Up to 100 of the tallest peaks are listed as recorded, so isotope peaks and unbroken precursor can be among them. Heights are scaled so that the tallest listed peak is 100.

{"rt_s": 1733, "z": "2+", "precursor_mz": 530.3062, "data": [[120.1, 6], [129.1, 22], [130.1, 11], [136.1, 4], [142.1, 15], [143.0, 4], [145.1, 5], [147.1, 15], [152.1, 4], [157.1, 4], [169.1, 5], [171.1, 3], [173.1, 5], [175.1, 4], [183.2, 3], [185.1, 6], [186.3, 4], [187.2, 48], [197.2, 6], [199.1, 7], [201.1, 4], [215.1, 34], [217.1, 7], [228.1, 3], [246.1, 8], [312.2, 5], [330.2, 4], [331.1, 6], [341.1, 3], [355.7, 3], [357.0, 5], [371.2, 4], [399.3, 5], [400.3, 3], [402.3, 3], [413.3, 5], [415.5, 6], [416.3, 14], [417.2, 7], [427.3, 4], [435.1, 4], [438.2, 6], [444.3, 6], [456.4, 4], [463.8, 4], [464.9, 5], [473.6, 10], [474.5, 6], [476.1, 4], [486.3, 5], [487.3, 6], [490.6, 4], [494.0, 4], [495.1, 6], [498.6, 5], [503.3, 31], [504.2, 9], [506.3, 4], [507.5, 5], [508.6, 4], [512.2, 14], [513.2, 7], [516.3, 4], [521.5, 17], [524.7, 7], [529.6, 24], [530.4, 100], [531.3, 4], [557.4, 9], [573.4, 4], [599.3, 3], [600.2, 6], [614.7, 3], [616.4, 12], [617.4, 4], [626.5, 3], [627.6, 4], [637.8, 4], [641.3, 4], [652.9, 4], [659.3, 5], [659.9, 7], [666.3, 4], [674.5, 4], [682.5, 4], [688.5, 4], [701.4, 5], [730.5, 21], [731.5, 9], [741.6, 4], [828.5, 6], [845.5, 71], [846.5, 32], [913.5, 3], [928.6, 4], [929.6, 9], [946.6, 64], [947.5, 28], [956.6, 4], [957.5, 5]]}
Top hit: ITDNISGLVK
P(correct): 99%
Mods: none
Formula: C46H82N12O16
Explained intensity: 51%
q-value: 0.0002
Order taken from the database: none
What each peak is: y1 +K 147.1; y2 +V 246.1; y4 +GL 416.3; y5 +S 503.3; y6 +I 616.4; y7 +N 730.5; y8 +D 845.5; y9 +T 946.6; b2 +IT 215.1; b3 +D 330.2; b4 +N 444.3; b5 +I 557.4; b7 +SG 701.4; b9 +LV 913.5; y1-H2O 129.1; y4-NH3 399.3; y5-NH3 486.3; y8-NH3 828.5; y9-H2O 928.6; b2-H2O 197.2; b3-H2O 312.2; a2 187.2; prec-H2O++ 521.5; y5 M+1 504.2; y6 M+1 617.4; y7 M+1 731.5; y8 M+1 846.5; y9 M+1 947.5

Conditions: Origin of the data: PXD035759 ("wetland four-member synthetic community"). Experimental condition: organism: Ruminiclostridium cellulolyticum + Desulfovibrio vulgaris + Methanospirillum hungatei + Methanosaeta concilii; strain: H10 + Hildenborough + JF-1 + GP6; material: cells (quad-culture cell pellet); medium: modified VM medium with 10 g/L cellulose. The sample was digested using trypsin. Spectra from LTQ Orbitrap Elite, fragmentation method HCD. Fragments were measured at unit resolution, so match them within 0.5 m/z.